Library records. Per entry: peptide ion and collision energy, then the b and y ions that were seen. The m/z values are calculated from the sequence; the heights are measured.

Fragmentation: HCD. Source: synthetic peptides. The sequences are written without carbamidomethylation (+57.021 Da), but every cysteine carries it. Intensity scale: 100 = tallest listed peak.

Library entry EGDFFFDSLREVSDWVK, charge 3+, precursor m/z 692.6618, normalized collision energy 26
147.113 = 3 (y1)
302.098 = 5 (b3)
432.261 = 5 (y3)
509.769 = 2 (y8^2+)
566.311 = 3 (y9^2+)
609.828 = 11 (y10^2+)
634.320 = 4 (y5)
667.341 = 30 (y11^2+)
740.875 = 100 (y12^2+)
814.409 = 77 (y13^2+)
887.944 = 15 (y14^2+)
945.457 = 8 (y15^2+)
973.968 = 5 (y16^2+)

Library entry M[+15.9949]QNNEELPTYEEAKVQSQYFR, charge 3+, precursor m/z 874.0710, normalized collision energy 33
175.119 = 7 (y1)
276.101 = 14 (b2)
322.187 = 2 (y2)
390.144 = 7 (b3)
485.251 = 3 (y3)
504.187 = 2 (b4)
613.309 = 6 (y4)
633.230 = 2 (b5)
700.341 = 13 (y5)
774.378 = 8 (y12^2+)
824.902 = 3 (y13^2+)
828.400 = 20 (y6)
873.428 = 100 (y14^2+)
927.468 = 29 (y7)
929.970 = 14 (y15^2+)
994.492 = 8 (y16^2+)
1055.563 = 13 (y8)
1059.013 = 2 (y17^2+)
1116.034 = 3 (y18^2+)
1126.600 = 11 (y9)
1255.643 = 11 (y10)
1384.686 = 5 (y11)

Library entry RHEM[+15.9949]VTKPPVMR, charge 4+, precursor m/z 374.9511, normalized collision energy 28
147.587 = 9 (b2^2+)
175.119 = 15 (y1)
212.109 = 13 (b3^2+)
251.644 = 9 (y4^2+)
285.626 = 19 (b4^2+)
294.167 = 25 (b2)
300.170 = 53 (y5^2+)
306.159 = 21 (y2)
332.508 = 22 (b8^3+)
335.160 = 7 (b5^2+)
358.865 = 2 (y9^3+)
364.218 = 4 (y6^2+)
364.859 = 5 (b9^3+)
385.684 = 5 (b6^2+)
405.228 = 21 (y3)
414.742 = 6 (y7^2+)
423.210 = 12 (b3)
449.732 = 5 (b7^2+)
464.276 = 10 (y8^2+)
498.258 = 3 (b8^2+)
502.281 = 100 (y4)
537.794 = 4 (y9^2+)
570.245 = 10 (b4)
596.319 = 2 (b10^2+)
599.333 = 47 (y5)
669.314 = 9 (b5)
770.361 = 12 (b6)
828.476 = 4 (y7)

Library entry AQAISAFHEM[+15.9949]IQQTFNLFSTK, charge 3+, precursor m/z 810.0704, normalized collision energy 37
147.113 = 12 (y1)
200.103 = 100 (b2)
248.160 = 13 (y2)
271.140 = 47 (b3)
335.193 = 27 (y3)
384.224 = 2 (b4)
482.261 = 24 (y4)
595.345 = 8 (y5)
709.388 = 12 (y6)
856.456 = 7 (y7)
870.425 = 2 (y14^2+)
957.504 = 10 (y8)
1085.563 = 6 (y9)
1102.499 = 2 (b10)
1213.621 = 7 (y10)
1326.705 = 4 (y11)

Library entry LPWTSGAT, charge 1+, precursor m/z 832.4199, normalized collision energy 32
211.144 = 91 (b2)
397.223 = 69 (b3)
436.204 = 14 (y5)
622.283 = 14 (y6)
713.362 = 29 (b7)
719.336 = 100 (y7)

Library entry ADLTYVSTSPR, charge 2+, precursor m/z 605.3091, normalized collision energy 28
175.119 = 2 (y1)
187.071 = 10 (b2)
272.172 = 10 (y2)
300.155 = 21 (b3)
359.204 = 12 (y3)
401.203 = 27 (b4)
405.211 = 2 (y7^2+)
455.735 = 2 (y8^2+)
460.251 = 17 (y4)
512.277 = 2 (y9^2+)
547.283 = 95 (y5)
564.266 = 8 (b5)
646.352 = 100 (y6)
663.335 = 4 (b6)
809.415 = 95 (y7)
910.463 = 55 (y8)
1023.547 = 7 (y9)